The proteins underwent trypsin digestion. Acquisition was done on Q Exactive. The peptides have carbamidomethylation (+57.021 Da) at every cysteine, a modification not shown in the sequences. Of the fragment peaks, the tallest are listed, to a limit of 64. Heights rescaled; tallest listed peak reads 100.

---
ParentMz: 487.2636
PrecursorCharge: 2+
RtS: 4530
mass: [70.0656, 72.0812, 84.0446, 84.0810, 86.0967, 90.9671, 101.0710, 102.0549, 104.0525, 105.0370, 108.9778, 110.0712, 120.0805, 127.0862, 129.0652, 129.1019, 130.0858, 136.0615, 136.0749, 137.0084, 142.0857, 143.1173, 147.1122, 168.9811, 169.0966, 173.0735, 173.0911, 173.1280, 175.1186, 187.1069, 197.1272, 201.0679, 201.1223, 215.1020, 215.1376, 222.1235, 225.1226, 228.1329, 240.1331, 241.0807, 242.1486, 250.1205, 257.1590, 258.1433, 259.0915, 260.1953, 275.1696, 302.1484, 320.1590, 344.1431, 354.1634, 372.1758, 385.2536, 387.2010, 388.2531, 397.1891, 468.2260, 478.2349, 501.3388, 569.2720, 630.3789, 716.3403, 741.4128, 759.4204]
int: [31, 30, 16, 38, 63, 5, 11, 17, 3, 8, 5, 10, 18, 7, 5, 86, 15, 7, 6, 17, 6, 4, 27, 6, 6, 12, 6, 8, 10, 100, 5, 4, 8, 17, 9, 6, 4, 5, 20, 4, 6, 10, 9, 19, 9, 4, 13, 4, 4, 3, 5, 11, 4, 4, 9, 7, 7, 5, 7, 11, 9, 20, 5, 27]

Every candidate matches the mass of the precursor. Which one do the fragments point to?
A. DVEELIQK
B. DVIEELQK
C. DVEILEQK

A.

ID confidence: secure
Explained peaks: y1 147.11; y2 275.17; y3 388.25; y4 501.34; y5 630.38; y6 759.42; b2 215.10; b3 344.14; y1-H2O 129.10; y1-NH3 130.09; y2-H2O 257.16; y2-NH3 258.14; y6-H2O 741.41; a2 187.11; int(EEL-H2O) 354.16; int(EEL) 372.18; V immonium 72.08; E-H2O immonium 84.04; K-NH3 immonium 84.08; L/I immonium 86.10; Q immonium 101.07; E immonium 102.05